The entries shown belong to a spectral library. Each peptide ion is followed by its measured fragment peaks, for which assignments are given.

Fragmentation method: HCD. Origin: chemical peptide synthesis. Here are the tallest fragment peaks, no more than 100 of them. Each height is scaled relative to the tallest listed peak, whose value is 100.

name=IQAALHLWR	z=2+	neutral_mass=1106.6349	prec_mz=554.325
m/z	rel. int.	label
866.4993	100	y(7)
489.2715	38	y(8)-17^2
611.3409	33	y(4)
242.1499	33	b(2)
795.4623	30	y(6)
488.7778	25
724.4257	22	y(5)
131.1181	20
474.2827	16	y(3)
313.1869	16	b(3)
225.1230	13	b(2)-17
433.7530	13	y(7)^2
497.7835	12	y(8)^2
994.5596	11	y(8)
361.1984	11	y(2)
129.1024	9
536.8065	9
175.1189	8	y(1)
306.1740	8	y(4)^2
147.1128	7
352.1867	7
384.2237	7	b(4)
977.5323	7	y(8)-17
320.1602	6
120.0809	6
215.1388	6
251.1495	5	int. LH
110.0715	5	H immonium
864.5219	5
506.3089	4
185.1653	4
398.2325	4	y(6)^2
223.1558	4	int. LH-28
136.0760	4
200.1022	4	int. QA
271.1379	3	int. QAA
290.1724	3
362.7148	3	y(5)^2
849.4750	3	y(7)-17
247.1075	3
208.0966	3
894.4278	3
214.1556	3	a(2)
856.4642	3
634.3736	3
189.1232	3
504.2614	3
239.1033	3
294.1818	3
130.0863	2
594.3133	2	y(4)-17
197.1282	2
243.1339	2
367.1983	2	b(4)-17
201.1231	2
249.1597	2
393.2231	2	int. AALH
322.1862	2	int. ALH
545.8027	2
692.3822	2
155.0813	2
376.1837	2
339.2045	2
749.4156	2
219.1494	2
356.2308	2	a(4)
256.1653	2	int. AAL
861.4675	2
226.1218	2
664.4014	2
476.2575	2
213.1601	2
1005.5315	2
172.1082	1	int. QA-28
229.1178	1
813.4333	1
199.1806	1
126.0917	1
246.1803	1
606.3699	1
227.1752	1
187.1071	1
157.1336	1
497.3020	1
478.3141	1
806.4678	1
452.2902	1
391.2325	1
435.2751	1
545.3093	1
178.2071	1
469.2085	1
503.2701	1
465.2692	1
480.2657	1
366.2166	1	b(4)-18
781.3389	1
617.3323	1
244.0918	1
777.4737	1
Chance of being right: 99%

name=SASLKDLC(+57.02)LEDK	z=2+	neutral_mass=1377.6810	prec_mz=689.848
m/z	rel. int.	label
610.8131	100	y(10)^2
892.4080	85	y(7)
262.1399	71	y(2)
1020.5026	69	y(8)
680.8435	64	parent-18^2
246.1083	46	b(3)
129.1025	45	y(1)-18
777.3809	31	y(6)
147.1130	31	y(1)
510.7564	30	y(8)^2
341.1816	29	b(4)-18
602.3134	27	b(6)
567.2980	24	y(9)^2
228.0977	23	b(3)-18
1117.5532	23	b(10)
159.0765	22	b(2)
664.2993	22	y(5)
1232.5846	21	b(11)
391.1814	18	y(3)
646.3328	18	y(11)^2
875.4219	17	b(8)
1220.6245	17	y(10)
131.0816	17	a(2)
715.3986	17	b(7)
504.2643	14	y(4)
1133.5873	13	y(9)
988.5184	13	b(9)
331.1996	12	a(4)
313.1860	11
672.3347	11
359.1937	10	b(4)
1221.6034	10
373.1694	9	y(3)-18
201.1229	9	int. SL
759.3743	9	y(6)-18
130.0862	9	y(1)-17
671.3528	8
630.3267	8
874.3912	8	y(7)-18
333.1185	8
242.1864	8	int. LK
173.1285	8	int. SL-28
451.1838	8
201.0872	7
644.3472	7
993.4819	7
1074.5170	6
244.1299	6	y(2)-18
680.3356	6
681.8289	6
601.8062	6	y(10)-18^2
959.4769	6
601.3135	6
322.1397	5
1250.5793	5
226.1182	5
468.2816	5
584.3037	5	b(6)-18
487.2895	4	b(5)
502.2390	4	y(8)-17^2
432.1864	4
614.8220	4
674.8427	4
947.4807	4
663.3290	4
389.1509	4	int. DLC(+57.02)
245.1139	4	y(2)-17
251.1034	4
1046.5377	4
554.2979	4
136.0757	3
400.2214	3
819.4296	3
355.1989	3
256.1668	3
671.8351	3
572.3046	3
637.3369	3
242.1504	3
350.1363	3
243.1348	3	int. LE
684.6929	3
357.2154	3	int. LKD
385.2075	3
296.1600	3
187.1444	3
450.2722	3
501.2738	3
695.5647	3
960.4942	3
300.1566	3
694.9122	3
339.2014	3
229.1192	3	int. DL
717.3536	3
518.1851	3
542.3060	3
239.1018	3
175.1188	2
654.3190	2
Chance of being right: 99%

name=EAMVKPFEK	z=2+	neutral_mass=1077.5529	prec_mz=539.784
m/z	rel. int.	label
530.7784	100	parent-18^2
520.2768	19	y(4)
648.3716	15	y(5)
439.7438	15	y(7)^2
475.2626	10	y(8)^2
747.4400	10	y(6)
201.0871	9	b(2)
878.4808	8	y(7)
147.1129	7	y(1)
332.1274	7	b(3)
129.1024	7	y(1)-18
173.0921	5	a(2)
314.1169	5	b(3)-18
502.2664	4	y(4)-18
385.1899	4
183.0766	3	b(2)-18
130.0865	3	y(1)-17
932.4536	3	b(8)
413.1854	2	b(4)-18
431.1944	2	b(4)
276.1549	2	y(2)
630.3607	2	y(5)-18
914.4453	2	b(8)-18
374.1708	2	int. PFE
258.1447	1	y(2)-18
374.2245	1	y(6)^2
155.0816	1
228.1704	1	int. VK
521.7731	1
403.2013	1	a(4)
203.1212	1
785.4002	1	b(7)-18
732.3738	1
Chance of being right: 99%

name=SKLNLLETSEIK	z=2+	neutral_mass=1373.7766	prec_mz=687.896
m/z	rel. int.	label
129.1024	100	y(1)-18
216.1344	34	b(2)
311.2076	23	b(3)-18
228.1344	20	int. LN
260.1970	20	y(2)
819.4457	20	y(7)
577.3195	18	y(5)
147.1130	18	y(1)
341.2186	18	int. LNL
329.2186	16	b(3)
706.3621	15	y(6)
1046.5746	15	y(9)
476.2719	13	y(4)
1159.6573	12	y(10)
270.1810	11
932.5297	11	y(8)
130.0865	10	y(1)-17
198.1237	9	b(2)-18
300.1193	7	int. ETS-18
318.1297	6	int. ETS
371.2289	6	y(3)-18
243.1334	6	int. LE
542.2447	5
294.1806	5
470.2628	5	int. NLLE
560.2552	5
426.2425	5
556.3447	5	b(5)
217.0821	5	int. SE
447.1724	4	int. ETSE
443.2588	4	b(4)
200.1396	4	int. LN-28
389.2404	4	y(3)
398.2408	4
197.1650	4
344.1816	4	int. LET
429.1597	4
242.1866	4	y(2)-18
252.1712	4
367.1974	4
339.2036	4
431.2135	4	int. LETS
528.3499	3	a(5)
183.1492	3
199.1077	3	b(2)-17
902.4461	3
669.4323	3	b(6)
409.2798	3
356.2208	3	int. LLE
655.3285	3
171.1129	3
224.1757	3
296.1953	3
413.2029	3
241.1547	3
673.3420	3
539.3229	3	b(5)-17
454.3031	3	int. LNLL
227.1756	3	int. LL
769.3696	3
1029.5537	3	y(9)-17
571.3090	3
411.1501	3
532.2632	2
330.1676	2	int. SEI
215.1390	2	int. LE-28
199.0724	2	int. SE-18
425.2419	2
511.3291	2
627.3306	2
524.2329	2
882.4611	2
554.2842	2
798.4766	2	b(7)
384.2285	2
1115.6053	2	b(10)
120.0808	2
640.3364	2
559.3080	2	y(5)-18
408.2259	2
1028.5604	2	y(9)-18
628.3253	2
583.3431	2
526.2835	2
211.1077	2
452.2930	2
801.4384	2	y(7)-18
787.3885	2
652.3994	2	b(6)-17
497.3063	2
514.2526	2
469.3141	2	int. KLNL
324.1939	2
233.1648	2
901.4440	2
171.0771	2
644.3834	2	y(11)^2
312.1569	2	int. SEI-18
313.2253	2
326.1727	2	int. LET-18
Chance of being right: 99%

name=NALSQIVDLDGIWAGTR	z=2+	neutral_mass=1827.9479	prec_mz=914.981
m/z	rel. int.	label
1202.6152	100	y(11)
1103.5471	63	y(10)
590.3039	42	y(5)
1530.7905	41	y(14)
299.1710	40	b(3)
875.4376	38	y(8)
1315.7015	38	y(12)
627.3454	33	b(6)
760.4100	32	y(7)
708.3304	25
514.2620	22	b(5)
988.5173	21	y(9)
764.8716	18
404.2251	18	y(4)
1443.7628	18	y(13)
333.1878	17	y(3)
186.0872	16	b(2)
905.9742	15	parent-18^2
386.2039	14	b(4)
610.3178	12	b(6)-17
496.2517	11	b(5)-18
1239.6516	10	b(12)
726.4133	10	b(7)
243.1169	9
1126.5680	9	b(11)
821.4117	8
329.1818	7	int. LSQ
841.4395	7	b(8)
599.3502	7	a(6)
175.1188	7	y(1)
954.5270	7	b(9)
271.1761	6	a(3)
609.3360	6	b(6)-18
905.4514	6
1426.7349	6	y(13)-17
1415.6571	5
497.2369	5	b(5)-17
1182.6855	5
709.3889	5	b(7)-17
765.9008	5	y(14)^2
643.8097	5
129.1021	5
368.1927	5	b(4)-18
383.1695	5
1528.7421	5
937.5078	5
703.3875	5	y(6)
886.9708	5
1643.8615	5	y(15)
1496.7660	4	b(14)
812.4140	4
216.0979	4	int. SQ
708.8634	4
158.0923	4	a(2)
750.8723	4
1202.7758	4
147.4239	4
1211.6588	4	a(12)
358.1604	4
822.4413	4	y(15)^2
826.9309	4
1058.5011	4
1370.7291	4
147.4301	4
708.3996	4	b(7)-18
178.2178	3
1171.5830	3
341.2176	3	int. QIV
779.9070	3
1225.6803	3
1376.7141	3
1069.5565	3	b(10)
980.5322	3
892.4779	3
516.2307	3
799.8967	3
227.1759	3
1109.5630	3
877.9498	3
147.4126	3
282.1445	3	b(3)-17
276.1663	3	y(2)
1132.6040	3
887.4907	3
300.1194	3
856.4462	3
1425.7383	3	b(13)
897.4658	3
813.4328	3	y(15)-18^2
479.2248	3
1605.1528	3
147.4367	3
147.1127	3
778.9425	3
1352.4249	3
713.3737	3	y(13)-18^2
701.3445	3
1635.1713	3
1181.6908	3
656.3545	3
Chance of being right: 99%